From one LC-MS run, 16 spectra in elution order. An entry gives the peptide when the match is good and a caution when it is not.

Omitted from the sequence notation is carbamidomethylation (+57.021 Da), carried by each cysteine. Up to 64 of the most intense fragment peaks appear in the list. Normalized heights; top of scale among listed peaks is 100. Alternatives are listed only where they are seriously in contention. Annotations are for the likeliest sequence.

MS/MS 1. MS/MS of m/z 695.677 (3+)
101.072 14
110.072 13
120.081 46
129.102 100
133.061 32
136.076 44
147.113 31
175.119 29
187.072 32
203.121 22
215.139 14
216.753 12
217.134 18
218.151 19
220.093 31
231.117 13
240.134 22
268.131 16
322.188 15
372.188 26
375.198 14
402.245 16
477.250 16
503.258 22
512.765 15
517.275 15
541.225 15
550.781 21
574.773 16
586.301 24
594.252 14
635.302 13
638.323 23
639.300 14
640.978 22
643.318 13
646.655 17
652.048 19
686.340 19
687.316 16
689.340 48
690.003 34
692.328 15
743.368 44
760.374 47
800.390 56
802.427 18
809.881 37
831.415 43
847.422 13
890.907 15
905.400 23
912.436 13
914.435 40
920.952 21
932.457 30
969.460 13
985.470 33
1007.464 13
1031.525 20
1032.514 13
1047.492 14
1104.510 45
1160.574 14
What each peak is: 175.119 y1 +R, 402.245 y3 +LN, 517.275 y4 +D, 743.368 y6 +PE, 372.188 y6++, 800.390 y7 +G, 914.435 y8 +N, 985.470 y9 +A, 920.952 y16++, 646.655 y17+++ +P, 550.781 b9++, 586.301 b10++ +A, 643.318 b11++ +N, 912.436 y16-NH3++, 217.134 a2, 690.003 parent-NH3+++, 101.072 imm Q, 110.072 imm H, 120.081 imm F, 136.076 imm Y
Ranked matches:
1) FPGIKHEYQANGPEDLNR 99%
Protein match: Destrin (Dstn, Q9R0P5)
Location: 128-145

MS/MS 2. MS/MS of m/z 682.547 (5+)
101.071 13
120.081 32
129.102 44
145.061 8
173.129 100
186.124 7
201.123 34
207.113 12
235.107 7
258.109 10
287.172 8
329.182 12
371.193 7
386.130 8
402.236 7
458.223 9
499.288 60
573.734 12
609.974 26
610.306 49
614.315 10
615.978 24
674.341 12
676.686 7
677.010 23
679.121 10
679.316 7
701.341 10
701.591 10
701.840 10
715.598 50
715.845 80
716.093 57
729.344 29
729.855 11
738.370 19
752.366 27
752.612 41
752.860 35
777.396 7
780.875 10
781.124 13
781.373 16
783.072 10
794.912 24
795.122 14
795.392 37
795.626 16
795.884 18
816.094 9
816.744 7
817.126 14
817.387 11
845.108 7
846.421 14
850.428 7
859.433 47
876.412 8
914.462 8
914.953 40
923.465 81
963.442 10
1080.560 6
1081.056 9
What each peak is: 402.236 y4, 499.288 y5 +P, 614.315 y6 +D, 729.344 y7 +D, 876.412 y8 +F, 963.442 y9 +S, 287.172 b3 +TGK, 783.072 b22+++, 816.094 b23+++ +V, 845.108 b24+++ +S, 129.102 y1-H2O, 201.123 y2-NH3, 120.081 imm F
Ranked matches:
1) TGKPMINLYTDKDTGKPKGEATVSFDDPPSAK 90%
Protein match: TAF15 RNA polymerase II, TATA box binding protein (TBP)-associated factor (Taf15, Q8BQ46)
Location: 264-295

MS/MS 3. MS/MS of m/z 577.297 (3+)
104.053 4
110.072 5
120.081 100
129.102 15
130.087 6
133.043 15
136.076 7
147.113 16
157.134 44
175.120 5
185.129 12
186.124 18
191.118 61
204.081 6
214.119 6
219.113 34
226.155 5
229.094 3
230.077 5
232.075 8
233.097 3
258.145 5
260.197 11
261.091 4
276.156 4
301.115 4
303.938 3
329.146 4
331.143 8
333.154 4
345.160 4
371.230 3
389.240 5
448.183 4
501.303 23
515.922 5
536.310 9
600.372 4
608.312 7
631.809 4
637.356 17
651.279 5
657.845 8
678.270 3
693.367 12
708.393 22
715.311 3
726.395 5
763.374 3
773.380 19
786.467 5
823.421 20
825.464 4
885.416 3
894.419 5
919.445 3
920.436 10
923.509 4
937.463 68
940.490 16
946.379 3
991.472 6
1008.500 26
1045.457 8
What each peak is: 147.113 y1 +K, 276.156 y2 +E, 501.303 y4 +PK, 600.372 y5 +V, 923.509 y7 +HW, 608.312 y9++ +YE, 657.845 y10++ +V, 693.367 y11++ +A, 773.380 y12++ +C, 515.922 y12+++, 185.129 b2 +AL, 345.160 b3 +C, 129.102 y1-H2O, 130.087 y1-NH3, 258.145 y2-H2O, 157.134 a2, 331.143 int(CAV), 110.072 imm H, 133.043 imm C(cam), 136.076 imm Y
Ranked matches:
1) ALCAVYEHWVPKEK 99%
Protein match: UDP-glucose 6-dehydrogenase (Ugdh, O70475)
Location: 194-207

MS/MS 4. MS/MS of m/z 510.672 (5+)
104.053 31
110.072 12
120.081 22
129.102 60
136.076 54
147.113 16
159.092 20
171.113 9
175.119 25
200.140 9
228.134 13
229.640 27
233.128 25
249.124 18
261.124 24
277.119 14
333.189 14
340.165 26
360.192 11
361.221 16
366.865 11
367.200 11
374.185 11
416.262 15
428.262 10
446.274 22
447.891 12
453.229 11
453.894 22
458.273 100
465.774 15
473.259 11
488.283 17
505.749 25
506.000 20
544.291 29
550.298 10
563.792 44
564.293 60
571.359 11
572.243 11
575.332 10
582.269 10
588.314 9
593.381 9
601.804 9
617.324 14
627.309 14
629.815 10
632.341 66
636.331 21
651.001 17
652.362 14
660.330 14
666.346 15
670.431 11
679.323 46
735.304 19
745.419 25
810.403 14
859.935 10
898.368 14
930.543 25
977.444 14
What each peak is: 175.119 y1 +R, 361.221 y3 +SV, 458.273 y4 +P, 229.640 y4++, 571.359 y5 +L, 670.431 y6 +V, 930.543 y8 +PY, 465.774 y8++, 617.324 y16+++, 636.331 y17+++ +G, 374.185 b3 +KMN, 544.291 b5 +LG, 810.403 b15++, 627.309 b17+++ +PY, 660.330 b18+++ +V, 228.134 int(VGA), 360.192 int(PYV), 104.053 imm M, 136.076 imm Y
Ranked matches:
1) KMNLGVGAYRDDNGKPYVLPSVR 90%
Protein match: Aspartate aminotransferase, mitochondrial (Got2, P05202)
Location: 59-81

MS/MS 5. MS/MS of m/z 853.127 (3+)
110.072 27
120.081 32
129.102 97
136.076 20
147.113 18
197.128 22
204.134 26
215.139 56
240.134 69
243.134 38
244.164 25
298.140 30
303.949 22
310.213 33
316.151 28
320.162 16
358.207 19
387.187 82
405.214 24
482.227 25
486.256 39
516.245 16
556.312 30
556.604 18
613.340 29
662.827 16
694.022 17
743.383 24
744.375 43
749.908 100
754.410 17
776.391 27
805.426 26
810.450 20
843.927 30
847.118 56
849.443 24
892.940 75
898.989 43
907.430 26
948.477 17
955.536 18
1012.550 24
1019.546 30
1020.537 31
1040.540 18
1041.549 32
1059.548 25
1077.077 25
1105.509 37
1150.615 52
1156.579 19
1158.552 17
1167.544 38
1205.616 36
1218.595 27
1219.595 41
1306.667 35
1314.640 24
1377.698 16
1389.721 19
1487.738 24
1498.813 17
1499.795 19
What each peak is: 147.113 y1 +K, 204.134 y2 +G, 556.312 y6, 613.340 y7 +G, 776.391 y8 +Y, 907.430 y9 +M, 1498.813 y15, 749.908 y15++, 898.989 y18++ +GIQ, 955.536 y19++ +L, 1012.550 y20++ +N, 1077.077 y21++ +E, 1150.615 y22++ +F, 405.214 b3 +EKF, 1059.548 b9, 129.102 y1-H2O, 805.426 y16-NH3++, 240.134 b2-H2O, 516.245 b4-H2O, 743.383 b6-H2O, 1041.549 b9-H2O, 847.118 parent-H2O+++, 120.081 imm F, 136.076 imm Y
Ranked matches:
1) EKFENLGIQPPKGVLMYGPPGTGK 90%
Protein match: 26S proteasome regulatory subunit 6A (Psmc3, O88685)
Location: 213-236

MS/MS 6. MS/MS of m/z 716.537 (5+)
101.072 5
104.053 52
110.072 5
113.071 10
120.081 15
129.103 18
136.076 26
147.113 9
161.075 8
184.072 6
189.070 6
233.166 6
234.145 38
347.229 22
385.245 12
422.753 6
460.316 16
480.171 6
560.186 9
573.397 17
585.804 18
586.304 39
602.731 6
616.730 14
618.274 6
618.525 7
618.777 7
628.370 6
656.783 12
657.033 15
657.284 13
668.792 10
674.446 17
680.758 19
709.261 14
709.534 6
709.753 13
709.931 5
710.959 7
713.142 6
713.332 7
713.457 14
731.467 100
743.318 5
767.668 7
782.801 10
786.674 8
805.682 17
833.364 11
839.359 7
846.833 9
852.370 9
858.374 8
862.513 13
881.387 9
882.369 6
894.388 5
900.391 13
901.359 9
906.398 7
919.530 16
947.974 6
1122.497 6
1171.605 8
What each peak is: 147.113 y1 +K, 234.145 y2 +S, 347.229 y3 +I, 460.316 y4 +L, 573.397 y5 +L, 674.446 y6 +T, 731.467 y7 +G, 862.513 y8 +M, 919.530 y9 +G, 480.171 b7++, 560.186 b8++ +C, 616.730 b9++ +L, 680.758 b10++ +Q, 782.801 b12++ +GF, 846.833 b13++ +Q, 710.959 b17+++, 767.668 b19+++ +LG, 786.674 b20+++ +G, 805.682 b21+++ +G, 839.359 b22+++ +T, 858.374 b23+++ +G, 129.103 y1-H2O, 713.457 y7-H2O, 422.753 y8-H2O++, 161.075 int(GM-CO), 189.070 int(GM), 385.245 int(GTLL), 101.072 imm Q, 104.053 imm M, 110.072 imm H, 120.081 imm F
Ranked matches:
1) KECEHCDCLQGFQLTHSLGGGTGSGMGTLLISK 99%
Protein match: Tubulin beta-6 chain (Tubb6, Q922F4)
Location: 122-154

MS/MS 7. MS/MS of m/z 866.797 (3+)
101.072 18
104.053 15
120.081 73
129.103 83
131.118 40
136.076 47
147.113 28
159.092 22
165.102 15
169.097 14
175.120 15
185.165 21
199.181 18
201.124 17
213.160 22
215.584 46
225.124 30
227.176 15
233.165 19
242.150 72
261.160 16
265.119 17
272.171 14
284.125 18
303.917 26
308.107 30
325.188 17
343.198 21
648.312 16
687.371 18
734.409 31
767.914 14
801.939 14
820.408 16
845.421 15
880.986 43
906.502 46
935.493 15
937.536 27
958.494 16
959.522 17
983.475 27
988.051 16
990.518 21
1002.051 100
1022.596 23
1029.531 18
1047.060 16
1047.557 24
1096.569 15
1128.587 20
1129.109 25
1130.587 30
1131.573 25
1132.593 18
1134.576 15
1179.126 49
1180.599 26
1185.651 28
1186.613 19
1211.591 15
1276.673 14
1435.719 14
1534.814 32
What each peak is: 147.113 y1 +K, 820.408 y7, 983.475 y8 +Y, 1096.569 y9 +L, 1211.591 y10 +D, 1534.814 y13 +PII, 767.914 y13++, 990.518 y17++, 1047.060 y18++ +L, 1128.587 y19++ +Y, 1179.126 y20++ +T, 242.150 b2 +IQ, 343.198 b3 +T, 129.103 y1-H2O, 225.124 b2-NH3, 325.188 b3-H2O, 1047.557 b9-NH3, 880.986 b15-H2O++, 101.072 imm Q, 104.053 imm M, 136.076 imm Y
Ranked matches:
1) IQTYLESTKPIIDLYEEMGKVK 90%
Protein match: UMP-CMP kinase (Cmpk1, Q9DBP5)
Location: 152-173

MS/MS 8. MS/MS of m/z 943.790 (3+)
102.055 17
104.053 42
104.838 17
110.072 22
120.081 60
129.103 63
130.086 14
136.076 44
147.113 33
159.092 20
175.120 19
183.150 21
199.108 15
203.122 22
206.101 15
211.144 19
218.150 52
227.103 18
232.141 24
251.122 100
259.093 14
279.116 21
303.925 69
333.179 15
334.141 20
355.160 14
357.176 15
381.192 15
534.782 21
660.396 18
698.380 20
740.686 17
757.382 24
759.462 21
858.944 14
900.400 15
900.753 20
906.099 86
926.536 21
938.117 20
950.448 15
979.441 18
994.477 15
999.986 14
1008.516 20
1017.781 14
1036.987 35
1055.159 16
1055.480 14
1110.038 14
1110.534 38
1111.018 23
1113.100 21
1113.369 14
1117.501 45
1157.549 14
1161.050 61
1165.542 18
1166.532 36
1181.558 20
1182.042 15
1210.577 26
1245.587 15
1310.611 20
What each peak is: 147.113 y1 +K, 218.150 y2 +A, 333.179 y3 +D, 660.396 y6 +TLL, 759.462 y7 +V, 858.944 y15++, 1181.558 y20++, 1245.587 y21++ +Q, 211.144 b2 +LP, 129.103 y1-H2O, 130.086 y1-NH3, 183.150 a2, 938.117 parent-NH3+++, 102.055 imm E
Ranked matches:
1) LPEQEEEEEEEEEEKALVTLLDAK 90%
Protein match: Protein phosphatase 1F (Ppm1f, Q8CGA0)
Location: 97-120

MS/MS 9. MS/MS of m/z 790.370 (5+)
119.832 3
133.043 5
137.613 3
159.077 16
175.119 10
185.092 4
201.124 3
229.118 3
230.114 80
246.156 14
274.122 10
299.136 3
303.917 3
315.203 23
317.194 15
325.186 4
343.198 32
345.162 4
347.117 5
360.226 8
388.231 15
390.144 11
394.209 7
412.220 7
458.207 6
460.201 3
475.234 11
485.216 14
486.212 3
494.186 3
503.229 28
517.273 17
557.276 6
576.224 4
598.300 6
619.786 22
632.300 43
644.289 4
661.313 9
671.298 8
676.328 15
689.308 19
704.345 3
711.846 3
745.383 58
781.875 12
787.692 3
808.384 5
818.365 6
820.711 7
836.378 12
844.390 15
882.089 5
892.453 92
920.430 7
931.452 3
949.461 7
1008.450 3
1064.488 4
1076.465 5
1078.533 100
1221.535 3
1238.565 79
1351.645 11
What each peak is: 175.119 y1 +R, 1008.450 y9, 787.692 y20+++, 820.711 y21+++ +V, 844.390 y22+++ +A, 882.089 y23+++ +I, 920.430 y24+++ +D, 185.092 b2 +SP, 458.207 b4 +CI, 557.276 b5 +V, 704.345 b6 +F, 1076.465 b10, 133.043 imm C(cam)
Ranked matches:
1) SPCIVFADADLDIAVEFAHHGVFYHQGQCCVAASR 90%
Protein match: Aldehyde dehydrogenase 1A1 (Aldh1a1, P24549)
Location: 274-308
Likely interfering peptide: TGALCWFLDEAAAR/2 at m/z 790.88, with 159.077 b2, 230.114 b3, 246.156 y2, 317.194 y3, 343.198 b4, 388.231 y4, 503.229 b5, 517.273 y5, 632.300 y6, 689.308 b6, 745.383 y7, 836.378 b7, 892.453 y8, 949.461 b8, 1064.488 b9, 1078.533 y9, 1238.565 y10, 1351.645 y11

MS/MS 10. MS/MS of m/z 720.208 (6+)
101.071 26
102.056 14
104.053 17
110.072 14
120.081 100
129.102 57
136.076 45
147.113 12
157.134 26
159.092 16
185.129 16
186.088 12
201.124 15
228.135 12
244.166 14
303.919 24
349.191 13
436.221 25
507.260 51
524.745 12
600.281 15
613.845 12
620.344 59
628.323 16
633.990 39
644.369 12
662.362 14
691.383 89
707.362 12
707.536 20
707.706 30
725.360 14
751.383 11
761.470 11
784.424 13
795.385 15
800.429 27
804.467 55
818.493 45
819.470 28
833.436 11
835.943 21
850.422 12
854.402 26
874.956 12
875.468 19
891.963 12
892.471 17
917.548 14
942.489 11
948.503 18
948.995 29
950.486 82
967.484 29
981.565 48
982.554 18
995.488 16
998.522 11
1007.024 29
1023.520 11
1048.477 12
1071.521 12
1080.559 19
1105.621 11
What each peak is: 147.113 y1 +K, 349.191 y3 +MA, 436.221 y4 +S, 507.260 y5 +A, 620.344 y6 +L, 691.383 y7 +A, 804.467 y8 +L, 917.548 y9 +L, 1105.621 y11 +ST, 185.129 b2 +AI, 800.429 b14++, 835.943 b15++ +A, 950.486 b17++ +ND, 633.990 b17+++, 1007.024 b18++ +L, 1080.559 b19++ +F, 995.488 b26+++, 129.102 y1-H2O, 201.124 y2-NH3, 948.503 y18-H2O++, 948.995 y18-NH3++, 998.522 b18-NH3++, 157.134 a2, 186.088 int(AN), 228.135 int(QV), 101.071 imm Q, 102.056 imm E, 104.053 imm M, 110.072 imm H, 120.081 imm F, 136.076 imm Y
Ranked matches:
1) AITKYGVKPHDIFEANDLFENTNHTQVQSTLLALASMAK 90%
Protein match: Calponin-1 (Cnn1, Q08091)
Location: 94-132

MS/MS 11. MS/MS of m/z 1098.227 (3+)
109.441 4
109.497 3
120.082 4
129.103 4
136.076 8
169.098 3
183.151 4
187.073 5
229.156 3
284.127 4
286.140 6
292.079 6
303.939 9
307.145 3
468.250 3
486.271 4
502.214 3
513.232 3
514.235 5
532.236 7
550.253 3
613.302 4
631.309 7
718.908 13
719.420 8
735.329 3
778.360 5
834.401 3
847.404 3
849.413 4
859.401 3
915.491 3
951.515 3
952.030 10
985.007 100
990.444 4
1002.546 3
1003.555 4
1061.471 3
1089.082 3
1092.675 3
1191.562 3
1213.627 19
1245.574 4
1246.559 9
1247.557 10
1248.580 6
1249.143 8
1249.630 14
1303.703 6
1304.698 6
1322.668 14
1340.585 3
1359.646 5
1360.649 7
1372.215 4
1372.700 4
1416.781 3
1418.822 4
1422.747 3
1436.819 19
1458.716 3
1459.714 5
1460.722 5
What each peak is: 1436.819 y13, 718.908 y13++, 1213.627 y22++, 1249.143 y23++ +A, 1322.668 y24++ +F, 1372.215 y25++ +V, 1422.747 y26++ +T, 187.073 b2 +EG, 286.140 b3 +V, 550.253 b5 +YT, 129.103 y1-H2O, 1418.822 y13-H2O, 532.236 b5-H2O, 631.309 b6-H2O, 849.413 b8-H2O, 513.232 int(PTNEA), 120.082 imm F, 136.076 imm Y
Ranked matches:
1) EGVYTVFAPTNEAFQAMPPEELNKLLANAK 90%
Protein match: Transforming growth factor-beta-induced protein ig-h3 (Tgfbi, P82198)
Location: 534-563

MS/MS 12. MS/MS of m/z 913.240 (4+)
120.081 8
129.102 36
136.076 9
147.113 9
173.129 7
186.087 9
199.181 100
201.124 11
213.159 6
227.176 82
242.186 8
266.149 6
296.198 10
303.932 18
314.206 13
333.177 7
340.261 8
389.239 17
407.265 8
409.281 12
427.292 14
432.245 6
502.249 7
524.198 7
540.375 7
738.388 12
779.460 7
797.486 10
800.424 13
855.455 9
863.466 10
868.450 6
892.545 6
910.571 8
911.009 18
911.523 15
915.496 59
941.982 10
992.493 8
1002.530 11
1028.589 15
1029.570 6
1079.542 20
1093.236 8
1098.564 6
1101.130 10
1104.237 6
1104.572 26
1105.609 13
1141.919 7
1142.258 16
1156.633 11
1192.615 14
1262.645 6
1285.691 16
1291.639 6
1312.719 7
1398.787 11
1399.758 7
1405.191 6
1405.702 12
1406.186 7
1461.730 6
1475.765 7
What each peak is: 389.239 y3 +KLE, 1105.609 y9, 911.009 y16++, 1101.130 y20++, 1312.719 y25++, 1104.237 y31+++, 1141.919 y32+++ +I, 227.176 b2 +LI, 340.261 b3 +I, 427.292 b4 +S, 409.281 b4-H2O, 199.181 a2, 296.198 int(IIS-H2O), 314.206 int(IIS), 120.081 imm F, 136.076 imm Y, 1142.258 y32+++ isotope
Ranked matches:
1) LIISSDYAYGATGHPGIIPPHATLVFDVELLKLE 90%
Protein match: Peptidyl-prolyl cis-trans isomerase FKBP1A (Fkbp1a, P26883)
Location: 75-108

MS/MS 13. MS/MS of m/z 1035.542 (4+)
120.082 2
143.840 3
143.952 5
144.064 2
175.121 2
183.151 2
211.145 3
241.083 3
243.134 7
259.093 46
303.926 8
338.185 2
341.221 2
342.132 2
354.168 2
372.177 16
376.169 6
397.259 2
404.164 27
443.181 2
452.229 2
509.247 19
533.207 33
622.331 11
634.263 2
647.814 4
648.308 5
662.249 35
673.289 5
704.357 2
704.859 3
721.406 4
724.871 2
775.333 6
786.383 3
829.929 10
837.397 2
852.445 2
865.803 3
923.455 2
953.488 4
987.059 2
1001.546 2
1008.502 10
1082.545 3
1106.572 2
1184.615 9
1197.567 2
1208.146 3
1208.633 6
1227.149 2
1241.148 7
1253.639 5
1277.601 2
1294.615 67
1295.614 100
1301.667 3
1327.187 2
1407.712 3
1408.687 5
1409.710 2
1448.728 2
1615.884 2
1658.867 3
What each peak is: 397.259 y3 +HLK, 1001.546 y8, 1301.667 y11 +GDQ, 1448.728 y12 +F, 724.871 y12++, 1658.867 y14 +PL, 829.929 y14++, 923.455 b17++, 1008.502 b19++ +GI, 1106.572 b21++ +PV, 1184.615 b23++ +VG, 1241.148 b24++ +I, 120.082 imm F
Ranked matches:
1) AFITHGGTNGIYEAIYHGIPVVGIPLFGDQYDNIVHLK 60%

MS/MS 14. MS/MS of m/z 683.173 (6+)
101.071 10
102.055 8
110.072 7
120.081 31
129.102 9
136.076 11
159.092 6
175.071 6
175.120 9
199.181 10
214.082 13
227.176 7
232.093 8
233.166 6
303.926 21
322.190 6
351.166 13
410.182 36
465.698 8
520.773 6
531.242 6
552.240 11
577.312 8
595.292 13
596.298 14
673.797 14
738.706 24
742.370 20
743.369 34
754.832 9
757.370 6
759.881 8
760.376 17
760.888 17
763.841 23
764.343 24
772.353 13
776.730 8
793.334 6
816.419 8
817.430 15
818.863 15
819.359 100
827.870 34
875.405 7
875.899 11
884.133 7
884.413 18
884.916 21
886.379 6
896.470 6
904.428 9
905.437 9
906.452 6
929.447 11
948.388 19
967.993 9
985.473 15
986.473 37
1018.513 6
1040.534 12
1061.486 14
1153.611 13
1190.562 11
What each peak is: 175.120 y1 +R, 819.359 y6, 410.182 y6++, 1061.486 y8 +LE, 531.242 y8++, 738.706 y20+++, 552.240 b9++, 763.841 b12++ +IFY, 827.870 b13++ +Q, 884.413 b14++ +L, 1190.562 b21++, 465.698 y7-H2O++, 673.797 b11-NH3++, 754.832 b12-H2O++, 818.863 b13-H2O++, 875.405 b14-H2O++, 875.899 b14-NH3++, 101.071 a1, 199.181 int(LL-CO), 227.176 int(LL), 102.055 imm E, 110.072 imm H, 120.081 imm F, 136.076 imm Y, 764.343 b12++ isotope, 884.916 b14++ isotope
Ranked matches:
1) QAKDECSFHIFYQLLGGAGEQLKADLLLEPCSHYR 90%
Protein match: Myosin-14 (Myh14, Q6URW6)
Location: 298-332

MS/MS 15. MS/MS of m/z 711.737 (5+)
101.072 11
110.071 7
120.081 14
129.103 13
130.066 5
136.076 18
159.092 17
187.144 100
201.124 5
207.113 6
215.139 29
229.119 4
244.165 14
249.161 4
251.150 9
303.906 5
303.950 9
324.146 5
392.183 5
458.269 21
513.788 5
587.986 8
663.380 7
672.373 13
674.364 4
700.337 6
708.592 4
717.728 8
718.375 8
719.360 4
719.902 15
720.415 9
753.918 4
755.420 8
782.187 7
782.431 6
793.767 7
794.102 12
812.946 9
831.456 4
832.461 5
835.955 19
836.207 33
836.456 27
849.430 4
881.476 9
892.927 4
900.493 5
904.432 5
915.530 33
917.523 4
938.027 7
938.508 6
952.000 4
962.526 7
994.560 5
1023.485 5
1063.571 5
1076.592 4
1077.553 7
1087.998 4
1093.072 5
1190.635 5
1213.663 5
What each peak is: 674.364 y5, 892.927 y15++, 1023.485 y17++ +NF, 1087.998 y18++ +E, 251.150 b2 +LH, 904.432 b8, 129.103 y1-H2O, 700.337 b7-H2O, 101.072 imm Q, 110.071 imm H, 120.081 imm F, 136.076 imm Y, 159.092 imm W
Ranked matches:
1) LHPDPGTWESFLENFMDGKVSYGSWYQHVK 60%

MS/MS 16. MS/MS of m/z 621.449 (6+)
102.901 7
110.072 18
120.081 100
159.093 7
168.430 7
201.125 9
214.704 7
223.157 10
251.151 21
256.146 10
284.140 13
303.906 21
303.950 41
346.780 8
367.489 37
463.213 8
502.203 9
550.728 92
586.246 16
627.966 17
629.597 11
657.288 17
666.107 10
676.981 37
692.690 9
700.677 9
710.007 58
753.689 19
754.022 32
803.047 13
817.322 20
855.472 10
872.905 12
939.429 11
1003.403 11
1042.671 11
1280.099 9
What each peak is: 463.213 y3 +CQR, 657.288 y5 +GH, 817.322 y6 +C, 1003.403 y7 +W, 502.203 y7++, 550.728 y8++ +P, 367.489 y8+++, 586.246 y9++ +A, 251.151 b2 +HL, 872.905 b16++, 627.966 b17+++ +H, 676.981 b18+++ +F, 710.007 b19+++ +V, 753.689 b20+++ +M, 223.157 a2, 256.146 int(PW-CO), 284.140 int(PW), 110.072 imm H, 120.081 imm F, 159.093 imm W, 754.022 b20+++ isotope
Ranked matches:
1) HLYTADMFTHGIQSAAHFVMFFAPWCGHCQR 90%
Protein match: Thioredoxin domain-containing protein 5 (Txndc5, Q91W90)
Location: 50-80

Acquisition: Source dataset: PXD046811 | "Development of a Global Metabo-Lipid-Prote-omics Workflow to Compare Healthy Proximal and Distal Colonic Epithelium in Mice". Taxon: Mus musculus. Conditions of this sample: genotype: wild type; health: healthy. The peptides come from proteins digested with trypsin. The fragmentation method was HCD, and the measurements were made on Q Exactive HF-X.